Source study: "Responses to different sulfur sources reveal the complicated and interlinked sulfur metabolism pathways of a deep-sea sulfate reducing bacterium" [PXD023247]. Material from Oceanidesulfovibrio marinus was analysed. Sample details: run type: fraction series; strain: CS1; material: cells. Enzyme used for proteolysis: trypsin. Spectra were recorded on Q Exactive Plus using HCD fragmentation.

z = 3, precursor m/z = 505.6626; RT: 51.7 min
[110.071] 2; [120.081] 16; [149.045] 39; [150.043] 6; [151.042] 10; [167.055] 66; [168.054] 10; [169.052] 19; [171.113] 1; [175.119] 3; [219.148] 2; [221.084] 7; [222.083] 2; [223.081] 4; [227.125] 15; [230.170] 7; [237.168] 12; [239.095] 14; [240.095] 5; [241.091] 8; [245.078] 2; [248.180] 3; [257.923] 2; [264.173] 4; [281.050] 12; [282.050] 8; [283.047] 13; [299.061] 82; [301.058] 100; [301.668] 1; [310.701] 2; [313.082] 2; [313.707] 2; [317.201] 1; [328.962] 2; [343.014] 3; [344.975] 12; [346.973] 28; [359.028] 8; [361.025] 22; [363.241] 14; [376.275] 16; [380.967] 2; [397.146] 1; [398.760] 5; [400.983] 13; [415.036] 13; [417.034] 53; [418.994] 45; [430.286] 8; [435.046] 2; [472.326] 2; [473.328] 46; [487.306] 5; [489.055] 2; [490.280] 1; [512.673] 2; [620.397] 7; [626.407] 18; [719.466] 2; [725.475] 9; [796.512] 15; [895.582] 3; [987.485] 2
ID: (+229.16)-SIPVVAVFPK(+229.16)
Reliability: very high, 99%
Modifications: a TMT 6/10/11-plex tag on the N-terminus and a TMT 6/10/11-plex tag on K10
Formula: C68[13C]8H125N13[15N]2O16
Error: +1.4 ppm
Neutral mass: 1513.966 Da
Order taken from the database: P3-V4
Ions assigned:
- 376.275: y1
- 473.328: y2
- 237.168: y2^2
- 620.397: y3
- 310.701: y3^2
- 719.466: y4
- 317.201: b1
- 430.286: b2
- 626.407: b4
- 725.475: b5
- 796.512: b6
- 895.582: b7
- 120.081: imm(F)
- 230.170: cleaved tag